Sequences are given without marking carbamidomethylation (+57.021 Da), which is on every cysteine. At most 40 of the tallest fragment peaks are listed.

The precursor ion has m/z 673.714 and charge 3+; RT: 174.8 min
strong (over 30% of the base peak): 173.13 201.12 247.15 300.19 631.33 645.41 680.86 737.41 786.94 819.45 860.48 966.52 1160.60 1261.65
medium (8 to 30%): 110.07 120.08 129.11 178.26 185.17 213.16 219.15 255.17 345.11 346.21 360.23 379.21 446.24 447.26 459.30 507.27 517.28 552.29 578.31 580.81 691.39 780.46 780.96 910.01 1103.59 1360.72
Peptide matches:
#1 SLVFVLVTGHFQLAQFGR (secure)
PTMs: none
Chemical formula: C96H147N25O23
Calculated monoisotopic mass: 2018.1102 Da
Intensity explained: 88%
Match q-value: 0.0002
Source protein: Hypothetical conserved protein (RHE_PD00078, Q8KL07)
Protein's organism: Rhizobium etli
Measured neutral mass: 2018.120 Da
Order not shown by the fragments: S1-L2, F16-R18
Annotated peaks: 379.21 [y3+], 507.27 [y4+], 578.31 [y5+], 691.39 [y6+], 819.45 [y7+], 966.52 [y8+], 1103.59 [y9+], 552.29 [y9++], 1160.60 [y10+], 580.81 [y10++], 1261.65 [y11+], 631.33 [y11++], 1360.72 [y12+], 680.86 [y12++], 737.41 [y13++], 786.94 [y14++], 860.48 [y15++], 910.01 [y16++], 201.12 [b2+], 300.19 [b3+], 447.26 [b4+], 173.13 [a2+], 185.17 [internal LV-CO], 213.16 [internal LV], 219.15 [internal VF-CO], 247.15 [internal VF], 346.21 [internal VFV], 360.23 [internal LVF], 459.30 [internal LVFV], 110.07 [imm H], 120.08 [imm F]

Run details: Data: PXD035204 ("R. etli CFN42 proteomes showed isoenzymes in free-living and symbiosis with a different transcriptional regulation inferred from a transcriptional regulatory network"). Origin (species): Rhizobium etli CFN 42. The sample: strain: CFN42; material: bacteroids from root nodules; setting: symbiosis with Phaseolus vulgaris; time: 18 days post-inoculation. The protein sample was treated with trypsin for digestion. Fragmentation: HCD; instrument: LTQ.